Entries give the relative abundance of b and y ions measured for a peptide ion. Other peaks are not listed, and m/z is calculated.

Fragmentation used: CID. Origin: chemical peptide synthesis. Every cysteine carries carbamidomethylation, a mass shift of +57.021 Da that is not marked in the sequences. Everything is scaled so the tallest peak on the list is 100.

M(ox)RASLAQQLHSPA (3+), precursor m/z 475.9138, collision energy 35
187.108 9 y2
231.610 1 b4^2
274.140 17 y3
288.152 4 b5^2
323.671 51 b6^2
326.674 13 y6^2
375.181 4 b3
387.700 90 b7^2
390.704 38 y7^2
411.199 28 y4
426.222 23 y8^2
451.729 100 b8^2
462.213 22 b4
508.271 51 b9^2
524.283 46 y5
526.280 4 y10^2
561.799 1 y11^2
575.297 38 b5
576.801 42 b10^2
620.317 52 b11^2
639.849 3 y12^2
646.334 39 b6
652.341 49 y6
668.843 19 b12^2
774.393 9 b7
780.400 19 y7
851.437 3 y8

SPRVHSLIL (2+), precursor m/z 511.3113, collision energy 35
245.186 6 y2
332.680 6 b6^2
389.222 43 b7^2
445.302 1 y4
445.764 100 b8^2
577.320 7 b5
664.353 3 b6
777.437 16 b7

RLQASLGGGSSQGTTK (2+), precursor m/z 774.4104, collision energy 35
248.160 3 y2
270.192 2 b2
349.208 4 y3
398.251 4 b3
406.230 7 y4
411.701 1 y9^2
464.254 1 b10^2
469.288 8 b4
496.754 1 y11^2
534.288 4 y5
556.320 7 b5
571.799 2 b12^2
575.789 1 y13^2
600.310 10 b13^2
621.320 7 y6
639.818 1 y14^2
669.404 24 b6
696.360 1 y15^2
701.358 6 b15^2
708.352 4 y7
726.426 14 b7
765.374 100 y8
783.447 6 b8
822.395 4 y9
840.469 8 b9
879.417 15 y10
927.501 15 b10
992.501 6 y11
1014.533 13 b11
1079.533 6 y12
1142.591 24 b12
1150.570 3 y13
1199.613 13 b13
1278.628 2 y14
1300.660 16 b14
1391.713 3 y15
1401.708 12 b15

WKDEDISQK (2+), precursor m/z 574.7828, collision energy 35
275.171 1 y2
315.182 8 b2
362.203 9 y3
430.208 5 b3
475.287 27 y4
481.743 14 y8^2
559.251 3 b4
590.314 6 y5
674.278 18 b5
719.357 13 y6
787.362 5 b6
834.384 100 y7
874.394 2 b7
962.479 8 y8
1002.453 5 b8

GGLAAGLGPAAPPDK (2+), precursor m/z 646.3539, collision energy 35
299.171 3 b4
359.193 2 y3
370.208 6 b5
427.230 4 b6
456.245 100 y4
527.282 5 y5
532.790 2 y12^2
540.314 28 b7
597.336 17 b8
598.320 3 y6
695.372 24 y7
752.394 49 y8
765.425 5 b10
836.462 85 b11
865.478 6 y9
922.499 19 y10
933.515 2 b12
993.536 8 y11
1145.595 3 b14

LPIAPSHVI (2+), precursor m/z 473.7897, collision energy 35
211.144 17 b2
231.170 5 y2
276.661 5 y5^2
324.228 9 b3
358.708 40 b7^2
368.229 3 y3
368.721 3 y7^2
395.265 17 b4
408.242 59 b8^2
417.248 100 y8^2
455.261 2 y4
492.318 4 b5
552.314 45 y5
623.351 41 y6
716.409 20 b7
736.435 31 y7
815.477 2 b8
833.488 5 y8

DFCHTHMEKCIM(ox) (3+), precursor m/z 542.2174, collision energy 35
166.053 7 y1
263.103 9 b2
279.137 4 y2
280.600 4 b4^2
399.653 25 b6^2
414.177 20 y6^2
423.133 8 b3
439.168 7 y3
465.173 11 b7^2
482.706 27 y7^2
533.230 19 y8^2
560.192 7 b4
567.263 12 y4
593.742 8 b9^2
601.759 33 y9^2
661.240 12 b5
673.757 21 b10^2
681.775 100 y10^2
696.305 31 y5
730.299 27 b11^2
755.309 3 y11^2
798.299 13 b6
827.346 27 y6
964.405 5 y7
1058.382 3 b8
1065.453 3 y8

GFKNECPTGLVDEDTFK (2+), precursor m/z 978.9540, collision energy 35
294.181 2 y2
395.229 13 y3
447.235 7 b4
510.256 9 y4
576.278 13 b5
639.298 35 y5
691.319 3 y12^2
736.308 33 b6
754.325 34 y6
755.840 10 y13^2
812.862 1 y14^2
832.367 2 b15^2
833.361 3 b7
853.394 22 y7
876.909 44 y15^2
905.901 7 b16^2
934.409 8 b8
950.443 4 y16^2
966.478 5 y8
991.430 2 b9
1023.499 19 y9
1104.514 12 b10
1124.547 7 y10
1203.583 29 b11
1221.600 100 y11
1318.610 39 b12
1381.630 44 y12
1447.652 8 b13
1510.673 17 y13
1562.679 21 b14
1624.716 31 y14
1663.727 4 b15
1810.795 3 b16

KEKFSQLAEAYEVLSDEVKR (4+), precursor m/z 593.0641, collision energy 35
175.119 2 y1
201.645 2 y3^2
207.452 1 b5^3
216.122 2 y5^3
258.145 3 b2
266.166 1 y4^2
287.832 1 b7^3
303.214 2 y2
311.512 1 b8^3
323.680 2 y5^2
358.865 3 y9^3
367.196 11 y6^2
378.205 1 b10^3
386.240 2 b3
402.282 6 y3
413.219 2 y10^3
423.738 13 y7^2
431.245 8 b7^2
466.764 9 b8^2
473.272 19 y8^2
475.573 4 b12^3
479.912 2 y12^3
503.591 3 y13^3
508.596 3 b13^3
531.325 14 y4
533.308 4 b4
537.793 15 y9^2
541.286 3 y14^3
546.291 2 b14^3
566.803 8 b10^2
575.302 7 b15^3
612.983 2 y16^3
619.325 34 y10^2
620.340 7 b5
646.352 15 y5
648.335 8 b11^2
654.843 47 y11^2
662.006 2 y17^3
689.681 2 b18^3
704.704 13 y18^3
712.856 16 b12^2
719.365 44 y12^2
732.379 3 b19^3
733.384 40 y6
747.718 27 y19^3
748.399 16 b6
754.883 100 y13^2
762.391 25 b13^2
811.425 34 y14^2
818.933 2 b14^2
846.468 20 y7
861.483 5 b7
862.449 3 b15^2
875.455 1 y15^2
918.971 2 y16^2
919.962 4 b16^2
932.520 3 b8
945.536 6 y8
984.483 3 b17^2
992.505 5 y17^2
1074.579 2 y9

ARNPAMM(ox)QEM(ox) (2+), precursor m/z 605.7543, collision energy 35
228.146 15 b2
295.096 8 y2
342.188 47 b3
423.154 21 y3
439.241 3 b4
458.710 6 b8^2
510.278 65 b5
523.231 38 b9^2
570.190 71 y4
641.319 100 b6
701.230 50 y5
772.267 3 y6
788.354 54 b7
869.320 49 y7
916.413 35 b8
983.363 25 y8
1045.455 67 b9

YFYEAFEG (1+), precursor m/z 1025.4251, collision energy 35
311.139 3 b2
423.187 1 y4
474.202 3 b3
552.230 3 y5
603.245 10 b4
674.282 26 b5
715.293 8 y6
821.350 74 b6
862.362 12 y7
950.393 100 b7